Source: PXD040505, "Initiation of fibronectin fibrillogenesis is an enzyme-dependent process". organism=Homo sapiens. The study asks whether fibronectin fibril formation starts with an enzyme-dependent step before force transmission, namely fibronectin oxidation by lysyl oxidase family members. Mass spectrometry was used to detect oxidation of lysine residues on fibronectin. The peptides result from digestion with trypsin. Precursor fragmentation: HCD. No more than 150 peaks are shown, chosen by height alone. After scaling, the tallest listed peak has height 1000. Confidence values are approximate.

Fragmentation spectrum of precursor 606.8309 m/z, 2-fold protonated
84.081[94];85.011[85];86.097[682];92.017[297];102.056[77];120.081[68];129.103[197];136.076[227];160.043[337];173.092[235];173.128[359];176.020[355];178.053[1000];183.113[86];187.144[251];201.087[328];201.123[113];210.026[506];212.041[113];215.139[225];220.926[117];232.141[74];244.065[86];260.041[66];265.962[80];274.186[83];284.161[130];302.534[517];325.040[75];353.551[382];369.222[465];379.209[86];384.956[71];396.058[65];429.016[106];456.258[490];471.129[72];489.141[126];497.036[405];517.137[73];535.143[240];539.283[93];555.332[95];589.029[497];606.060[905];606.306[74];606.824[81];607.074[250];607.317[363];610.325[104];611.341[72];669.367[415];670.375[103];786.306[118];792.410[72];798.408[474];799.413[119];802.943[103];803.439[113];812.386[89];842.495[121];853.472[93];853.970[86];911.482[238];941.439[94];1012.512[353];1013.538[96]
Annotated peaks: 369.222 -> y3; 456.258 -> y4; 555.332 -> y5; 669.367 -> y6; 798.408 -> y7; 911.482 -> y8; 201.123 -> b2; 183.113 -> b2-H2O; 284.161 -> b3-H2O; 173.128 -> a2; 86.097 -> L/I immonium; 102.056 -> E immonium; 670.375 -> y6 isotope; 799.413 -> y7 isotope
Best candidate: VTTLENVSPPR [99%]
PTMs: none; Chemical formula: C52H89N15O18; Mass error: -3.1 ppm; Matched intensity: 26%; Backbone bonds with an ion: 7 of 10; Protein: Fibronectin (FN1, P02751); Measured neutral mass: 1211.647 Da; Residues the ladder does not order: V1-T2, P9-R11